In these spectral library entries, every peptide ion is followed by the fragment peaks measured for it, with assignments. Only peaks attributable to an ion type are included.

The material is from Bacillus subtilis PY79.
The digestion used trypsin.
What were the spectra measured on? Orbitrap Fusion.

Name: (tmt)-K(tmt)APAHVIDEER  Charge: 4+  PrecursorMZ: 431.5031
110.07 = 428 <imm(H)>
158.09 = 38 <y1-NH3>
175.12 = 120 <y1>
217.08 = 22 <int DE-CO>
229.12 = 22 <int ID>
230.17 = 109 <tag ion>
245.08 = 35 <int DE>
287.14 = 32 <y2-NH3>
304.16 = 138 <y2>
433.21 = 157 <y3>
531.21 = 28 <y4-NH3>
548.23 = 165 <y4>
559.44 = 72 <a1>
587.43 = 110 <b1>
630.47 = 158 <a2>
658.47 = 350 <b2>
661.32 = 262 <y5>
727.53 = 41 <a3>
755.52 = 168 <b3>
760.39 = 96 <y6>
798.56 = 933 <a4>
826.56 = 1000 <b4>
935.62 = 496 <a5>
963.62 = 234 <b5>
Match confidence: 99%

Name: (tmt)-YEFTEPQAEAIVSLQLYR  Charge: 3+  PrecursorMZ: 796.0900
120.08 = 183 <imm(F)>
136.08 = 106 <imm(Y)>
175.12 = 114 <y1>
226.12 = 238 <int PQ>
230.17 = 518 <tag ion>
297.16 = 97 <int PQA>
522.28 = 181 <b2>
669.35 = 204 <b3>
752.38 = 135 <b4-H2O>
770.39 = 232 <b4>
779.44 = 277 <y6>
871.44 = 185 <a5>
878.51 = 338 <y7>
881.43 = 144 <b5-H2O>
899.44 = 1000 <b5>
991.60 = 176 <y8>
1062.63 = 175 <y9>
1191.67 = 115 <y10>
1262.71 = 118 <y11>
Match confidence: 99%

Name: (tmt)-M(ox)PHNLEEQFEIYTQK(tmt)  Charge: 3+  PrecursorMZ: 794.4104
101.07 = 73 <imm(Q)>
110.07 = 287 <imm(H)>
120.08 = 182 <imm(F)>
136.08 = 206 <imm(Y)>
230.17 = 1000 <tag ion>
363.18 = 175 <b4++>
376.28 = 554 <y1>
504.34 = 83 <y2>
605.38 = 147 <y3>
768.45 = 169 <y4>
903.49 = 195 <b6-CH4SO>
967.49 = 123 <b6>
1096.52 = 150 <b7>
1224.59 = 94 <b8>
Match confidence: 99%

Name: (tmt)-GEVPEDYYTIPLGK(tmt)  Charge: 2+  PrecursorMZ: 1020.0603
136.08 = 138 <imm(Y)>
227.10 = 52 <int PE>
230.17 = 409 <tag ion>
259.20 = 30 <a1>
287.19 = 96 <b1>
342.13 = 214 <int PED>
376.28 = 181 <y1>
388.24 = 314 <a2>
416.24 = 967 <b2>
433.30 = 286 <y2>
487.31 = 347 <a3>
505.19 = 84 <int PEDY>
515.30 = 527 <b3>
546.38 = 65 <y3>
625.42 = 33 <y4-H2O>
643.44 = 1000 <y4>
668.26 = 31 <int PEDYY>
713.41 = 39 <a5>
741.40 = 67 <b5>
756.52 = 90 <y5>
856.43 = 543 <b6>
857.57 = 46 <y6>
1154.56 = 42 <a8>
1182.55 = 107 <b8>
1265.59 = 100 <b9-H2O>
1283.60 = 92 <b9>
Match confidence: 99%